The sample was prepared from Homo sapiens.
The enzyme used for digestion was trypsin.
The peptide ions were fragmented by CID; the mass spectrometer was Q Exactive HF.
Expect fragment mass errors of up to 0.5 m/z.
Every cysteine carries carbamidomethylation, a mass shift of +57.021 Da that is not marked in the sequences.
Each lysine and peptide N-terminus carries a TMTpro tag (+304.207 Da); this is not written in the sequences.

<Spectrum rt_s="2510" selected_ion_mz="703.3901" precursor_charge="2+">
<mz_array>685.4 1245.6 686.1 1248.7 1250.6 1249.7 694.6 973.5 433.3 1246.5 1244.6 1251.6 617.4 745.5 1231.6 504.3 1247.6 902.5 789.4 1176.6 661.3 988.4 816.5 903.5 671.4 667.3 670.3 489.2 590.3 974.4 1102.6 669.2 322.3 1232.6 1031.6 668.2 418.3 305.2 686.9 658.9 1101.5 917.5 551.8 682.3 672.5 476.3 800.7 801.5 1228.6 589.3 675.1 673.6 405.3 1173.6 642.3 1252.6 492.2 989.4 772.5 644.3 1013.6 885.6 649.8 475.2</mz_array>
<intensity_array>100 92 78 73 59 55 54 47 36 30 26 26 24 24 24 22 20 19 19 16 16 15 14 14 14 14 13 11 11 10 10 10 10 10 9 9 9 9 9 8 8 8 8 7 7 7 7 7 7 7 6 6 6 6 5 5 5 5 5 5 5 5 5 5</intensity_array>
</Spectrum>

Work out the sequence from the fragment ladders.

With m/z 703.3901 and charge 2+, the precursor has a neutral mass of 1404.766 Da.

y-ion series, C-terminus onward, starting at 19.018 (water plus a proton):
y ion 590.3: +571.3 = a gap of unknown composition
y ion 661.3: +71.0 = A
y ion 789.4: +128.1 = Q
y ion 902.5: +113.1 = L/I
y ion 973.5: +71.0 = A
MH+ - last y ion: 432.3 = Q with the terminal +304.21

b ions read from the N-terminal end; the starting point is a proton (1.007):
b1 433.3: +432.3 = Q with the terminal +304.21
b2 504.3: +71.0 = A
b3 617.4: +113.1 = L/I
b4 745.5: +128.1 = Q
b5 816.5: +71.0 = A
b7 1031.6: +215.1 = possibly N + T, or Q + S
b8 1102.6: +71.0 = A
b9 1231.6: +129.0 = E
Gap from the last b ion to MH+ - H2O: 156.2 = R

These singly charged ions give only part of the sequence: QALQA<gap 215.1>AER. Read L as L or I.

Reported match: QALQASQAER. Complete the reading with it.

215.1: SQ, 215.091 by calculation
Whole peptide: calculated 1404.765 Da, measured 1404.766.

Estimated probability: 99%
Assigned peaks:
| m/z | ion |
|---|---|
| 322.3 | y6-H2O²⁺ |
| 405.3 | a1 |
| 433.3 | b1 |
| 476.3 | a2 |
| 504.3 | b2 |
| 589.3 | a3 |
| 590.3 | y5 |
| 617.4 | b3 |
| 644.3 | y6-NH3 |
| 661.3 | y6 |
| 694.6 | precursor-H2O²⁺ |
| 745.5 | b4 |
| 772.5 | y7-NH3 |
| 789.4 | y7 |
| 816.5 | b5 |
| 902.5 | y8 |
| 973.5 | y9 |
| 974.4 | y9+i |
| 1013.6 | b7-H2O |
| 1031.6 | b7 |
| 1102.6 | b8 |
| 1231.6 | b9 |
| 1232.6 | b9+i |